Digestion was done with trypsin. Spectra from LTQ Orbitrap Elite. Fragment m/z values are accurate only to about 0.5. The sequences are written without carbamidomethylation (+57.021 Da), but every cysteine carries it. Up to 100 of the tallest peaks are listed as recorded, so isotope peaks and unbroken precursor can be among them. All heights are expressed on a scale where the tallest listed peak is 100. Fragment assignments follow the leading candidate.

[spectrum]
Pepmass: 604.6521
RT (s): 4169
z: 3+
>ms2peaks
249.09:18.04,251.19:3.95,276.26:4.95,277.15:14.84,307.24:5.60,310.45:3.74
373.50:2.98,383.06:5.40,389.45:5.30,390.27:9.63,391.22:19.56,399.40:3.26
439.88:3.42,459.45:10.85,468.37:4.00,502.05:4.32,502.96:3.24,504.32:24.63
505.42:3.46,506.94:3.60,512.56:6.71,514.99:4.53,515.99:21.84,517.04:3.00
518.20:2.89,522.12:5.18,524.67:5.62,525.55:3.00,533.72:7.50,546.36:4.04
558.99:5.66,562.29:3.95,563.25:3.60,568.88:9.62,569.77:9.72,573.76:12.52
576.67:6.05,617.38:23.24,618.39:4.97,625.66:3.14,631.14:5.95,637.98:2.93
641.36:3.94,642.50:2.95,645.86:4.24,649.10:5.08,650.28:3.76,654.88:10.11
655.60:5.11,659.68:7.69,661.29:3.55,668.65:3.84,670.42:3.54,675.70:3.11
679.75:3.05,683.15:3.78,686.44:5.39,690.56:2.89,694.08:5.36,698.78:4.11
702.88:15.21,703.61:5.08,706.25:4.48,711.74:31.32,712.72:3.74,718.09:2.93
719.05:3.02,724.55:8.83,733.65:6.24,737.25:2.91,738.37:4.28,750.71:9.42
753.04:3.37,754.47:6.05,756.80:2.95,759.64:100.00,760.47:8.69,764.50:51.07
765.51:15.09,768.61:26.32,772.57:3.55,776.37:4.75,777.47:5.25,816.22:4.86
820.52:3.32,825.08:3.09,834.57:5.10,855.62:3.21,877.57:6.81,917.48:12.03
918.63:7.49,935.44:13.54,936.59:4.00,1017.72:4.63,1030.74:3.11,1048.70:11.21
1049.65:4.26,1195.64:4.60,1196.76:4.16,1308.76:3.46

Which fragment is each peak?
  276.26 y2
  391.22 y3
  504.32 y4
  617.38 y5
  764.50 y6
  877.57 y7
  768.61 y15²⁺
  277.15 b2
  390.27 b3
  777.47 b8
  834.57 b9
  935.44 b10
  1048.70 b11
  1195.64 b12
  1308.76 b13
  654.88 b13²⁺
  917.48 b10-H2O
  459.45 b10-H2O²⁺
  515.99 b11-H2O²⁺
  249.09 a2
  711.74 b14²⁺ or y14²⁺
  759.64 y15-H2O²⁺ or b15-H2O²⁺
  505.42 y4 M+1
  618.39 y5 M+1
  765.51 y6 M+1
  918.63 b10-H2O M+1
  936.59 b10 M+1
  1049.65 b11 M+1
  1196.76 b12 M+1

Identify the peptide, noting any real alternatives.
YILSGDGAGTLFIIDEK
Chance of being right: 99%

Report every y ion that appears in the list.
y2, y3, y4, y5, y6, y7 and y15.